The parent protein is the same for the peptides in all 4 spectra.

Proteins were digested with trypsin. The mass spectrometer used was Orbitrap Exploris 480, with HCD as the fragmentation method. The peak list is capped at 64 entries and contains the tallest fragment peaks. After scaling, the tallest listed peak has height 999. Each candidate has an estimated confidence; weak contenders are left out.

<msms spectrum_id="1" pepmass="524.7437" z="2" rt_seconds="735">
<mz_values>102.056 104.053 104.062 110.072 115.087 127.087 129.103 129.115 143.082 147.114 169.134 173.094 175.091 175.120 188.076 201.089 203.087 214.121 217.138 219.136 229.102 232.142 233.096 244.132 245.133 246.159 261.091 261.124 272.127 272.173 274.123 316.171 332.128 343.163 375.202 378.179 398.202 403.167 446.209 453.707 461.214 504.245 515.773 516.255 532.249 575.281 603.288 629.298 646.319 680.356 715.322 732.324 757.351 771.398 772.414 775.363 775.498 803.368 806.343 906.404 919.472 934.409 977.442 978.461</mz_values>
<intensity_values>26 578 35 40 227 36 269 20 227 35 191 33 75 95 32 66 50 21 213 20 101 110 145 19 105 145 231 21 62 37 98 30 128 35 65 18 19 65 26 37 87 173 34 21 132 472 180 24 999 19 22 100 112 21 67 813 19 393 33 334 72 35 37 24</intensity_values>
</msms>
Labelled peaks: {"imm(E)": 102.056, "imm(M)": 104.053, "a2": 115.087, "imm(R)": 129.115, "b2": 143.082, "EA-CO internal": 173.094, "AM-CO internal": 175.091, "y1": 175.120, "EA internal": 201.089, "AM internal": 203.087, "ME-CO internal": 233.096, "y2": 246.159, "ME internal": 261.091, "EAA internal": 272.127, "b3": 274.123, "AME internal": 332.128, "y3": 375.202, "b4": 403.167, "y8++": 453.707, "y4": 504.245, "y5": 575.281, "y6-NH3": 629.298, "y6": 646.319, "y7-H2O": 757.351, "y7": 775.363, "y8": 906.404, "y9": 977.442}
Best match: AAMEAAEEAR 99%
Probably mixed in: LMAEAAGGDGR, 2+, precursor 524.25. Ions: y2 232.142, b2 245.133, b3 316.171, y5 461.214, b5 516.255, y6 532.249, y7 603.288, y9 803.368, y10 934.409

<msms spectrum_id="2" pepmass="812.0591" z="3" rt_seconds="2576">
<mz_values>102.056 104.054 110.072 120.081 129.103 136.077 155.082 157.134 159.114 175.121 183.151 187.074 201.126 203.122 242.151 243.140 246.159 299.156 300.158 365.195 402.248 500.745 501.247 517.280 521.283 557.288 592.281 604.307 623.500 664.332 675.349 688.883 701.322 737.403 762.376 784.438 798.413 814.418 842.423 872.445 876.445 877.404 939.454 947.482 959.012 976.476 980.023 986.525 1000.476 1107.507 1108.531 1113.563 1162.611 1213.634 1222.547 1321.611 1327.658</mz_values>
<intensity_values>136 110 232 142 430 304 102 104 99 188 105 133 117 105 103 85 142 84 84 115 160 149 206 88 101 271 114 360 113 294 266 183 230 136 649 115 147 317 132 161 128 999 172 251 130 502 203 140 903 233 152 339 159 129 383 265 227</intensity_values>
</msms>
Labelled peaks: {"imm(E)": 102.056, "imm(M)": 104.054, "y1": 175.121, "GE internal": 187.074, "ALG internal": 242.151, "LGE internal": 300.158, "y3": 402.248, "b10++": 500.745, "b5": 501.247, "y4": 517.280, "b11++": 557.288, "y5": 604.307, "b13++": 664.332, "y6": 675.349, "b7": 701.322, "y7": 762.376, "b8": 814.418, "y8": 877.404, "y9": 976.476, "b10": 1000.476, "y10": 1107.507, "b11": 1113.563, "y11": 1222.547, "y12": 1321.611, "b13": 1327.658}
Best match: ARESGEALGEIVDMVDSASDQVR 99%

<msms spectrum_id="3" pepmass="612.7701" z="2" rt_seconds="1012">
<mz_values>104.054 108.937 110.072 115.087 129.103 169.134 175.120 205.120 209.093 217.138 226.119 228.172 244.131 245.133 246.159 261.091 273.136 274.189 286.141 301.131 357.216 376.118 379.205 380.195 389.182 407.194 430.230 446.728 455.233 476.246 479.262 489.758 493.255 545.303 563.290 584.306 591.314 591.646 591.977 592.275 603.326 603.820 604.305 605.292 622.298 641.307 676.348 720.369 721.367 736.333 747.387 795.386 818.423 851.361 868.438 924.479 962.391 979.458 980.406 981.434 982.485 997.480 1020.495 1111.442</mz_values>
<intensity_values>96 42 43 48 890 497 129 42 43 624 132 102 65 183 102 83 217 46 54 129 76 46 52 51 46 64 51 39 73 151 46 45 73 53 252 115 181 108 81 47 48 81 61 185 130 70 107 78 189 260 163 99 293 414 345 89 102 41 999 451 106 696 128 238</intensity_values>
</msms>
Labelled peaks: {"imm(M)": 104.054, "y1": 175.120, "a2": 217.138, "b2": 245.133, "y2": 246.159, "MED internal": 376.118, "y4": 476.246, "y5": 605.292, "y6": 736.333, "y7": 851.361, "y8-H2O": 962.391, "y8": 980.406, "y9": 1111.442}
Best match: LMEDMETEAR 99%
Probably mixed in: VKEFVENGFR, 2+, precursor 612.83. Ions: b2 228.172, b3 357.216, y4 493.255, y5 622.298, y6 721.367, y7 868.438, y8 997.480

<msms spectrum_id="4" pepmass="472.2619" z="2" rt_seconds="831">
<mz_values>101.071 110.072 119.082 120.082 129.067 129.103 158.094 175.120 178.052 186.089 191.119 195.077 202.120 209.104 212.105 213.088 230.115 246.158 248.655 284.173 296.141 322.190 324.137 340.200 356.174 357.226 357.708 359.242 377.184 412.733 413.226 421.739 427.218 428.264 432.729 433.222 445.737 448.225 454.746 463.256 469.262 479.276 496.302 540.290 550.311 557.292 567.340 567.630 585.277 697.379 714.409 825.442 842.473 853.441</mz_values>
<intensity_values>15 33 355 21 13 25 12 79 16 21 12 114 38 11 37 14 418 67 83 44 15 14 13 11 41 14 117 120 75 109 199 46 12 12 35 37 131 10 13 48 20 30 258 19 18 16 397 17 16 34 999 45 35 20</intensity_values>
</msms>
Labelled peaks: {"imm(Q)": 101.071, "imm(H)": 110.072, "imm(F)": 120.082, "y1-NH3": 158.094, "y1": 175.120, "a2": 202.120, "AH internal": 209.104, "b2-H2O": 212.105, "b2-NH3": 213.088, "b2": 230.115, "y2": 246.158, "y4++": 248.655, "y5++": 284.173, "AHL internal": 322.190, "FAH internal": 356.174, "y6++": 357.708, "y3": 359.242, "b3": 377.184, "y7-NH3++": 413.226, "y7++": 421.739, "b4": 448.225, "prec-H2O++": 463.256, "FAHL internal": 469.262, "y4-NH3": 479.276, "y4": 496.302, "y5-NH3": 550.311, "y5": 567.340, "b5": 585.277, "y6-NH3": 697.379, "y6": 714.409, "y7-NH3": 825.442, "y7": 842.473}
Best match: TQFAHLAR 99%

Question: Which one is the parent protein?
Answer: Methyl-accepting chemotaxis protein (C3Y92_00165, A0A4P6HIY5, Solidesulfovibrio carbinolicus).

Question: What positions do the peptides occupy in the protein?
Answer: TQFAHLAR (60-67), AAMEAAEEAR (372-381), ARESGEALGEIVDMVDSASDQVR (592-614), LMEDMETEAR (668-677).

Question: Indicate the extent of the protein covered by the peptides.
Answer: Residues covered: 51; residues in the protein: 687; coverage: 7%.